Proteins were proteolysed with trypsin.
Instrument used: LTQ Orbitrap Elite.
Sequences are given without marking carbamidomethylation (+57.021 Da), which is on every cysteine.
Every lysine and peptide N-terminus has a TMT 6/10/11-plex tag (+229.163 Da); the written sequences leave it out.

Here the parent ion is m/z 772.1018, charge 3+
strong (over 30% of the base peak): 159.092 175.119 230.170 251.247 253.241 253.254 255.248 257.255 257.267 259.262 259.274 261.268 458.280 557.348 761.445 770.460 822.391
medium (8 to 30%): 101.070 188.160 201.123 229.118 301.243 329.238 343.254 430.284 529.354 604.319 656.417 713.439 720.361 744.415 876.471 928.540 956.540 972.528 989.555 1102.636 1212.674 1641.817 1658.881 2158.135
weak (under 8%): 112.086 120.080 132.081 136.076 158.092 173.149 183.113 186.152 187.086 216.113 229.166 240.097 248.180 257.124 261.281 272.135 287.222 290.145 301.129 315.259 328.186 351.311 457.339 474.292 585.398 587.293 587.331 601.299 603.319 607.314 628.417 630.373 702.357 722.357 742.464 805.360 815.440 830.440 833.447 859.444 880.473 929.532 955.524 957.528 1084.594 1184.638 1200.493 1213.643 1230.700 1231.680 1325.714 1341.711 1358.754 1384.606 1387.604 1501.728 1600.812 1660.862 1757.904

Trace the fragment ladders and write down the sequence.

A precursor at m/z 772.1018 with charge 3+ means a neutral mass of 2313.284 Da.

y series, read from the C-terminus, starting from water plus a proton (19.018):
y1 175.119: +156.101 = R
y2 290.145: +115.026 = D
y4 761.445: +471.300 = a gap that may be K(+229.16) + N (this step gives no order)
y5 876.471: +115.026 = D
y6 989.555: +113.084 = L/I
y7 1102.636: +113.081 = L/I
y8 1230.700: +128.064 = Q
y9 1358.754: +128.054 = Q
y(n) 1658.881: +300.127 = a gap that may be H + Y, or N + W (this step gives no order)
Step from the final y ion to the whole peptide (MH+): 655.41 = unidentified residues

b fragments, read from the N-terminus, starting with one proton (1.007):
b1 329.238: +328.231 = V with the terminal +229.16
b2 458.280: +129.042 = E
b3 557.348: +99.068 = V
b4 656.417: +99.069 = V
b5 713.439: +57.022 = G
b6 770.460: +57.021 = G
b7 956.540: +186.080 = W
b8 1084.594: +128.054 = Q

So far the sequence reads VEVVGGWQQLLD<471.300>DR, with masses in place of the unread parts. I and L are not distinguished.

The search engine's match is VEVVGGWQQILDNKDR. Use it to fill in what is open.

471.300 Da is NK[TMT6plex], whose residues add up to 471.301.
Calculated mass 2313.285 Da; observed 2313.284 Da.

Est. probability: 0.99
Labelled peaks:
175.119  y1
290.145  y2
761.445  y4
876.471  y5
989.555  y6
1102.636  y7
1230.700  y8
1358.754  y9
1658.881  y12
329.238  b1
458.280  b2
557.348  b3
656.417  b4
713.439  b5
770.460  b6
956.540  b7
1084.594  b8
158.092  y1-NH3
272.135  y2-H2O
630.373  y3-NH3
744.415  y4-NH3
859.444  y5-NH3
972.528  y6-NH3
301.243  a1
430.284  a2
529.354  a3
628.417  a4
742.464  a6
928.540  a7
301.129  int GGW
328.186  int EVV
587.331  int DNK
702.357  int DNKD
101.070  immonium Q
112.086  immonium R-NH3
159.092  immonium W
230.170  whole tag